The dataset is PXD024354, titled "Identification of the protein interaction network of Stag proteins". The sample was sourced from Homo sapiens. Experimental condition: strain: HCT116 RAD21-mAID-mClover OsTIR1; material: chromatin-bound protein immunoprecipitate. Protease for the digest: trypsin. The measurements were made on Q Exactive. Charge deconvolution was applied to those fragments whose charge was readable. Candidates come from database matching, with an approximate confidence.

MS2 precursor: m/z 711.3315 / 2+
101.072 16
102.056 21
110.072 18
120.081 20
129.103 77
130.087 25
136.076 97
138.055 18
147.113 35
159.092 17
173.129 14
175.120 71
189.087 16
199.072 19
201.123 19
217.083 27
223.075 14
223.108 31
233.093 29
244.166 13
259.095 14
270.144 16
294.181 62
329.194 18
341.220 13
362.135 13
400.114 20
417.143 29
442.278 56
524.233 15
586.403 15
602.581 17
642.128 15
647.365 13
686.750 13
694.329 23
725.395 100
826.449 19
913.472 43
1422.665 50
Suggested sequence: YSEESTPADLGPR
Estimated confidence: 0.99
Also possible: none close
Modifications: none
Calculated monoisotopic mass: 1420.6470 Da
Error: +1.0 ppm
Explained intensity: 51%
Bond coverage: 6 of 12
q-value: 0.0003
Source protein: Protein Shroom2 (SHROOM2, Q13796)
Measured neutral mass: 1420.648 Da
Stretches of unproven order: Y1-E4, P7-D9, G11-P12
What each peak is: Imm-E 102.056, Imm-Y 136.076, y1 175.120, internal-ST 189.087, internal-SE-H2O 199.072, internal-SE 217.083, a2 223.108, b2-H2O 233.093, internal-EE 259.095, internal-TPA 270.144, y3 329.194, b3-H2O 362.135, y4 442.278, y7 725.395, y8 826.449, y9 913.472